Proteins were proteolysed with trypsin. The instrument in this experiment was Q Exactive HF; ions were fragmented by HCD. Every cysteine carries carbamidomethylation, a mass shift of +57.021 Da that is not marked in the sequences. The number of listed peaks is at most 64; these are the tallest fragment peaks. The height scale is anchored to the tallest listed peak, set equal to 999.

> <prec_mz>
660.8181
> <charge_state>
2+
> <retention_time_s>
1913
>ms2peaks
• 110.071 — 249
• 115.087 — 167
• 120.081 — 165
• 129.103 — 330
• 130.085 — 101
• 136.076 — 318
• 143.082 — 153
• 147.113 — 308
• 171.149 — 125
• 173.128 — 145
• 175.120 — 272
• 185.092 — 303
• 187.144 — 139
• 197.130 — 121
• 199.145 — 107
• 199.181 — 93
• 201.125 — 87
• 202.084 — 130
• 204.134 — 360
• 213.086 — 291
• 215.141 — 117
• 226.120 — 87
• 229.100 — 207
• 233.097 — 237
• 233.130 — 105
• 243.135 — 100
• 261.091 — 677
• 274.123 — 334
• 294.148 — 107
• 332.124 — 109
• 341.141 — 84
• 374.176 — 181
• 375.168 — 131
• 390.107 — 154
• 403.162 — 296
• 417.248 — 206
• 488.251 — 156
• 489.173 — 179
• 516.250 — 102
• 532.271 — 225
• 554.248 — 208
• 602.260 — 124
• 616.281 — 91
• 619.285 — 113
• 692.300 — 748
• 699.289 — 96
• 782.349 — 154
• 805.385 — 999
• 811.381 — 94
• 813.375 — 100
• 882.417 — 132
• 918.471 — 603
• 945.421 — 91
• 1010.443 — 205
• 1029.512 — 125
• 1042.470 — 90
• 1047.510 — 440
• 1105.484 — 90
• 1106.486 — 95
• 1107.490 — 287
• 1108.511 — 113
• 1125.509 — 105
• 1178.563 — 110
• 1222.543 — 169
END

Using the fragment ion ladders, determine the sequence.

Precursor m/z 660.8181 at 2+ works out to 1319.622 Da neutral mass.

y series (read from the C-terminus; start 19.018, water plus a proton):
y1 147.113: +128.095 = K
y2 204.134: +57.021 = G
y4 417.248: +213.114 = a gap that could be G + R, or N + V
y5 532.271: +115.023 = D
y6 692.300: +160.029 = C(+57.02)
y7 805.385: +113.085 = L/I
y8 918.471: +113.086 = L/I
y9 1047.510: +129.039 = E
y10 1178.563: +131.053 = M
Between the last y ion and the whole peptide (MH+): 142.07 = a gap consistent with A + A

The b series goes from the N-terminus, and its starting value is a proton (1.007):
b2 143.082: +142.075 = a gap consistent with A + A
b3 274.123: +131.041 = M
b4 403.162: +129.039 = E
b5 516.250: +113.088 = L/I

Partial sequence: [142.075 Da]MELLCD[213.114 Da]GK. L = Leu or Ile.

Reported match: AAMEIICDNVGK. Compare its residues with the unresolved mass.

Gap 142.075 -> AA (142.074)
Gap 213.114 -> NV (213.111)
Peptide mass: 1319.621 Da (calculated).

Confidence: near certain, 99%
Matched peaks: a2 (115.087), y1-H2O (129.103), y1-NH3 (130.085), b2 (143.082), y1 (147.113), y2 (204.134), int(EI-CO) (215.141), int(ME-CO) (233.097), int(EI) (243.135), int(ME) (261.091), b3 (274.123), int(MEI) (374.176), a4 (375.168), int(CDN) (390.107), b4 (403.162), y4 (417.248), a5 (488.251), int(CDNV) (489.173), b5 (516.250), y5 (532.271), y6 (692.300), y7 (805.385), y8 (918.471), y9-H2O (1029.512), y9 (1047.510), y10 (1178.563)